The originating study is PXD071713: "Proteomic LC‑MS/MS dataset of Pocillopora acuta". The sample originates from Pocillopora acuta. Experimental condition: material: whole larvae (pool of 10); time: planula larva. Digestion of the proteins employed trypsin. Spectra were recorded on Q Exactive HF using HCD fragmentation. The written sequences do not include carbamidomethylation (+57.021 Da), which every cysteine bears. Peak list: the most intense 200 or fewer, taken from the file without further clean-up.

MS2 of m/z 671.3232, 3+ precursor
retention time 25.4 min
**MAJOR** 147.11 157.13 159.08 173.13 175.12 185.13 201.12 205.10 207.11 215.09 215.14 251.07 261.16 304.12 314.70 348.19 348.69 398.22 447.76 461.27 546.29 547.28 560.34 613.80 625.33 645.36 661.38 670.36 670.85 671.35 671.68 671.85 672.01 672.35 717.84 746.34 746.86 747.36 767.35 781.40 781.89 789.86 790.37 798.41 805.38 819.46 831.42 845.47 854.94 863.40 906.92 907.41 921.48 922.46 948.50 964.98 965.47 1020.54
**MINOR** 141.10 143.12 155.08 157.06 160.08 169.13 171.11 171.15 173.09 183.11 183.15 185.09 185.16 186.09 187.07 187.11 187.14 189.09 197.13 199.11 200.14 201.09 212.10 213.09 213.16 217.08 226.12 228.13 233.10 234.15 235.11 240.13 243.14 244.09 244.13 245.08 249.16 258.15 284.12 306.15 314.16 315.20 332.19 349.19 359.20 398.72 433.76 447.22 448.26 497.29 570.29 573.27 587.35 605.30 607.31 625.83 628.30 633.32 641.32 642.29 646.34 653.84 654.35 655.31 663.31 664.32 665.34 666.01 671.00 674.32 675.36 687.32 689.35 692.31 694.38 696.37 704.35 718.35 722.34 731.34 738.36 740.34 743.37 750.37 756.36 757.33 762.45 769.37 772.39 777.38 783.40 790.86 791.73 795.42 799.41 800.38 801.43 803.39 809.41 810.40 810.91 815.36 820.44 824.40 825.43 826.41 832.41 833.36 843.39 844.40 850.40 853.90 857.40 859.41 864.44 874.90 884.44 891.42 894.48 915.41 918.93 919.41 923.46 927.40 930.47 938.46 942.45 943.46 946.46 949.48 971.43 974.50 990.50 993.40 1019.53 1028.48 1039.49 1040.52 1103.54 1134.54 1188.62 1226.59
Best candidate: MTVTGTSAEDAEGTTVLSNK, 0.90
Modifications: none
Molecular formula: C81H138N22O35S
Calculated mass: 2010.9416 Da
Share of listed intensity explained: 12%
Bond coverage: 11 of 19
Observed mass: 2010.948 Da
Peak identities: y1 147.11, y2 261.16, y3 348.19, y4 461.27, y5 560.34, y6 661.38, y7 762.45, y8 819.46, y9 948.50, y10 1019.53, b2 233.10, b10 993.40, y2-NH3 244.13, y9-H2O 930.47, b2-H2O 215.09, b3-H2O 314.16, b6-H2O 573.27, b8-H2O 731.34, a2 205.10, y3 isotope 349.19